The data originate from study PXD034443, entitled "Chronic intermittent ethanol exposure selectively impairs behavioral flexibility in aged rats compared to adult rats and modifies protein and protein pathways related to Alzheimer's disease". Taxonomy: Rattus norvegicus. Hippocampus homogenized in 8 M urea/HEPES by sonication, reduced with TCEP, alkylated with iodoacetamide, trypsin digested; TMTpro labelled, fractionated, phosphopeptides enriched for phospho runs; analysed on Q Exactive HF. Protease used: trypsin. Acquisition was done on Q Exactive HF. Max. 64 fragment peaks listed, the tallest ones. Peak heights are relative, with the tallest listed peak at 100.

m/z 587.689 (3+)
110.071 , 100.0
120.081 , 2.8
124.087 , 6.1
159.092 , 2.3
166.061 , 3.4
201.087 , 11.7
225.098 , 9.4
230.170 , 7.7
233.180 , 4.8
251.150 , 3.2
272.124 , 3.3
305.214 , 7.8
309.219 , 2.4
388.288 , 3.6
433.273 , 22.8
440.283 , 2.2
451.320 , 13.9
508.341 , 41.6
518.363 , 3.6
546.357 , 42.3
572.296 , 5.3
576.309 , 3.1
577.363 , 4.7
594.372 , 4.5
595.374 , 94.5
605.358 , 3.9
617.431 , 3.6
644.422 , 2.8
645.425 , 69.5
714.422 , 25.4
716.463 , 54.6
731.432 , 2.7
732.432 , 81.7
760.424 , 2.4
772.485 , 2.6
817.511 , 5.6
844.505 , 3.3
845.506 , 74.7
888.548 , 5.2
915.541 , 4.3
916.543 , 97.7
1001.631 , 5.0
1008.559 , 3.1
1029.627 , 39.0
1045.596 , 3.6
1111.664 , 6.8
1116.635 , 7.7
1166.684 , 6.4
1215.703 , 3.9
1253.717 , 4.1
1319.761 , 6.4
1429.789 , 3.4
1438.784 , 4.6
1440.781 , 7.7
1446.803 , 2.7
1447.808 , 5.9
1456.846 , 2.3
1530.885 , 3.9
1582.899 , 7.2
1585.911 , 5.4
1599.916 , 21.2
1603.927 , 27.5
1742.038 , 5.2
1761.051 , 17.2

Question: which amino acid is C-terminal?
Lysine, symbol K.

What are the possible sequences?
(+304.21)-QLVAEAIHSGK(+304.21) (near certain)

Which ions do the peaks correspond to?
{"imm(H)": 110.07, "int AE": 201.09, "int HS": 225.10, "int IH": 251.15, "int AEA": 272.12, "cleaved tag": 305.21, "b1": 433.27, "y1": 451.32, "y2": 508.34, "a2": 518.36, "b2": 546.36, "y3-H2O": 577.36, "y3": 595.37, "a3": 617.43, "b3": 645.43, "y4-H2O": 714.42, "b4": 716.46, "y4": 732.43, "a5": 817.51, "b5": 845.51, "a6": 888.55, "b6": 916.54, "a7": 1001.63, "b7": 1029.63, "y7": 1045.60, "y8": 1116.64, "b8": 1166.68, "y9": 1215.70, "b9": 1253.72, "precursor": 1761.05}

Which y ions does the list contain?
y1, y2, y3, y4, y7, y8 and y9.